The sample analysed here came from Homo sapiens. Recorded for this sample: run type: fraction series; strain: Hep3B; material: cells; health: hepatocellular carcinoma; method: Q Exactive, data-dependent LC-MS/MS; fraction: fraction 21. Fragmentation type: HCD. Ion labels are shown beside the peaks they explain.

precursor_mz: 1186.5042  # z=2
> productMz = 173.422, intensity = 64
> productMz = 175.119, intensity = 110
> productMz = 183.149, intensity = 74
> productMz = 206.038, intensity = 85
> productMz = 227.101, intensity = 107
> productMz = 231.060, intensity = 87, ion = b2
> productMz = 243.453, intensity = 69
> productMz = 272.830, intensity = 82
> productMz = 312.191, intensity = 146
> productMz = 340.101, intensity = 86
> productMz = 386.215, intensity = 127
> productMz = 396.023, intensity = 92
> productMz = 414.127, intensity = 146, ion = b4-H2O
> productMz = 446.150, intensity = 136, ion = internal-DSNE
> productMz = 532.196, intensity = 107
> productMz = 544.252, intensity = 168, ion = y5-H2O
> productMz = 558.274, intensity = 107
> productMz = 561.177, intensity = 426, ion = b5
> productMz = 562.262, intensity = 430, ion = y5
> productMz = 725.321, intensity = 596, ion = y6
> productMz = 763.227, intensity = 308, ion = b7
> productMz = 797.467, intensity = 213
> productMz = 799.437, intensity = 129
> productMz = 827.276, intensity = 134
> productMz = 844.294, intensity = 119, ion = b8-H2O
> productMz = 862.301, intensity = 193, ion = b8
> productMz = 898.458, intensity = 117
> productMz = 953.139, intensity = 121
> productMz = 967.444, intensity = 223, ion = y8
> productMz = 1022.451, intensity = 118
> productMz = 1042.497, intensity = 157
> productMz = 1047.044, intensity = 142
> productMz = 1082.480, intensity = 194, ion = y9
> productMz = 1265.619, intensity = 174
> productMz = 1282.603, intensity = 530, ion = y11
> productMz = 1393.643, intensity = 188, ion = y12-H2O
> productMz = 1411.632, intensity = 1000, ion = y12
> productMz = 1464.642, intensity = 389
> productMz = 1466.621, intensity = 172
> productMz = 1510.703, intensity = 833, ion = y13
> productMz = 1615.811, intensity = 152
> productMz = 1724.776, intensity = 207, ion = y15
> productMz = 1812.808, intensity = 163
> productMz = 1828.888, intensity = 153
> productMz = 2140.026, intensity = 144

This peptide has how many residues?
It contains 21 residues.

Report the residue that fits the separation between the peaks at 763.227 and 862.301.
Delta = 99.074; match: valine (V) (residue mass 99.068).

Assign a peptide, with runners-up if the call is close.
DDSNESDVVESLDEIYHTGTF
Confidence in the match: very strong

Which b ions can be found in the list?
b2, b5, b7 and b8.

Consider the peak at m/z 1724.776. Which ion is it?
The m/z 1724.776 peak is y15, meaning the last 15 residues (DVVESLDEIYHTGTF), charge 1+.

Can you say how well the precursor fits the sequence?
-1.6 ppm, based on a calculated m/z of 1186.5061.